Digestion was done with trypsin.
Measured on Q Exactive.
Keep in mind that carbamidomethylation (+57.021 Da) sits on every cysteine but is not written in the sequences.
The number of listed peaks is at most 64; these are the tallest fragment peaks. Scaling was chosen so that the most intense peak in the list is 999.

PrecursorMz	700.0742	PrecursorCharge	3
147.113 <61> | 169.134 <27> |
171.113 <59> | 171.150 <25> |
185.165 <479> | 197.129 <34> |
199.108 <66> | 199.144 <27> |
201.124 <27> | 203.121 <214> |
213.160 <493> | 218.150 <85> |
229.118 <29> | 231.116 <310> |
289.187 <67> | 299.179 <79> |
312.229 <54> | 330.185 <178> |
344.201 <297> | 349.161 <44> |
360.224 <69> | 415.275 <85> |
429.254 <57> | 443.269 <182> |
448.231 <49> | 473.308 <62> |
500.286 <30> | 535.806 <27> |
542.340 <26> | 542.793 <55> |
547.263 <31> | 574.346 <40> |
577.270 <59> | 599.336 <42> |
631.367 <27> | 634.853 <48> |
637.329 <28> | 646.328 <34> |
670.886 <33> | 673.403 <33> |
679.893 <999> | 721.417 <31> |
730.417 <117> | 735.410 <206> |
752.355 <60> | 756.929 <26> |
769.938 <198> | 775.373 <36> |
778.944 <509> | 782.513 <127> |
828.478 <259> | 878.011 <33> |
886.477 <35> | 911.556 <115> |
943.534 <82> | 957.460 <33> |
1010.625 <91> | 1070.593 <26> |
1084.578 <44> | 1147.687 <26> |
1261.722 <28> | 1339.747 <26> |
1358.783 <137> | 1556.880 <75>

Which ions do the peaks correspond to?
y14(2+) 679.893; y16(2+) 778.944; b2 213.160; a2 185.165; internal-VM 231.116; b3 344.201; y17(2+) 828.478; internal-VM-CO 203.121; y16-H2O(2+) 769.938; b4 443.269; internal-VMV 330.185; y14 1358.783; y8 782.513; y15(2+) 730.417; y9 911.556; y10 1010.625; y2 218.150; a4 415.275; y19(2+) 943.534; y16 1556.880; y4 360.224; y3 289.187; internal-PT 199.108; y5 473.308; y1 147.113; internal-PT-CO 171.113; internal-PGGHVE 577.270; internal-VMVV 429.254; internal-PGGHV 448.231; internal-PGGH 349.161; y11(2+) 574.346; internal-VP 197.129; y14-H2O(2+) 670.886; y18(2+) 878.011; y15-H2O(2+) 721.417; internal-PTPGGH 547.263; internal-VE 229.118; y13 1261.722; internal-VP-CO 169.134; y13(2+) 631.367; internal-VV 199.144; y2-NH3 201.124; y11 1147.687; b5 542.340; internal-VV-CO 171.150

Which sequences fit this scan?
IVMVVPTPGGHVEPLVLAAAK
Confidence in the match: 0.99

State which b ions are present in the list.
b2, b3, b4 and b5.

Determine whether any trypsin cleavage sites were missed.
Missed cleavages: none.